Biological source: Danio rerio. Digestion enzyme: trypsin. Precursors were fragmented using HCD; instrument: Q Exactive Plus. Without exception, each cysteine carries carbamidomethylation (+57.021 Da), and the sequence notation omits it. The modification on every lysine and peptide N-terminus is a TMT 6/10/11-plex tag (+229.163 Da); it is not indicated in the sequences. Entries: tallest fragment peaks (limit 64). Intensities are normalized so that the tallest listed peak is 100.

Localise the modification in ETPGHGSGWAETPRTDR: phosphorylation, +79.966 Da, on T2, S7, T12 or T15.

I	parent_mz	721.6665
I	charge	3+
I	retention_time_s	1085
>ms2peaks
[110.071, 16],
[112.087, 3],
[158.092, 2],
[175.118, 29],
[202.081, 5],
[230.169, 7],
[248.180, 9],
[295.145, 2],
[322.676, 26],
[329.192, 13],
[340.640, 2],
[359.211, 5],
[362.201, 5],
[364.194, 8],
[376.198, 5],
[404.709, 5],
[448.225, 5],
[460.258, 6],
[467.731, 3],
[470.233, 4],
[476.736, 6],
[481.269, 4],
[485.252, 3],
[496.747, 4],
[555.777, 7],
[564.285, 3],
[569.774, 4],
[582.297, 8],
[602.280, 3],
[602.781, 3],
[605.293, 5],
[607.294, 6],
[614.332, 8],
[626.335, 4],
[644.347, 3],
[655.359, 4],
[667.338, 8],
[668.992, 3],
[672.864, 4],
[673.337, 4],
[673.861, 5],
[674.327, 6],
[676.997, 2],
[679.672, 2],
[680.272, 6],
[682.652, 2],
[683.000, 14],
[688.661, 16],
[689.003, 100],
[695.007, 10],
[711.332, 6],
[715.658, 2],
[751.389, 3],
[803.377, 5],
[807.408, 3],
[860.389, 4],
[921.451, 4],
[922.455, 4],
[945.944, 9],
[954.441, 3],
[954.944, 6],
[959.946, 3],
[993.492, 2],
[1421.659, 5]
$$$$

So it is T12: ETPGHGSGWAET[+79.9663]PRTDR. Placement on T12 fits y_5++ at 322.676 and y_5 at 644.347; placement on T15 does not. T12 fits b_7++ at 448.225, b_8++ at 476.736 and b_10++ at 605.293; the alternative, S7, fails to. What is seen for b_2 at 460.258, b_8++ at 476.736 and b_4 at 614.332 fits T12 and does not fit T2.

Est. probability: 99%
Fragment annotation: immonium H = 110.07, immonium R-NH3 = 112.09, y_1-NH3 = 158.09, y_1 = 175.12, int. GSG = 202.08, intact tag = 230.17, y_5++ = 322.68, b_1 = 359.21, y_6-H3PO4++ = 364.19, b_5++ = 376.20, b_6++ = 404.71, b_7++ = 448.23, b_2 = 460.26, b_8-H2O++ = 467.73, int. PRTD = 470.23, b_8++ = 476.74, b_9++ = 569.77, b_10++ = 605.29, b_4 = 614.33, y_5-H2O = 626.34, y_5 = 644.35, precursor-H3PO4+++ = 689.00, b_12-H3PO4++ = 711.33, precursor-H2O+++ = 715.66, b_5 = 751.39, y_15-H3PO4++ = 803.38, b_16-H3PO4++ = 945.94, b_12-H3PO4 = 1421.66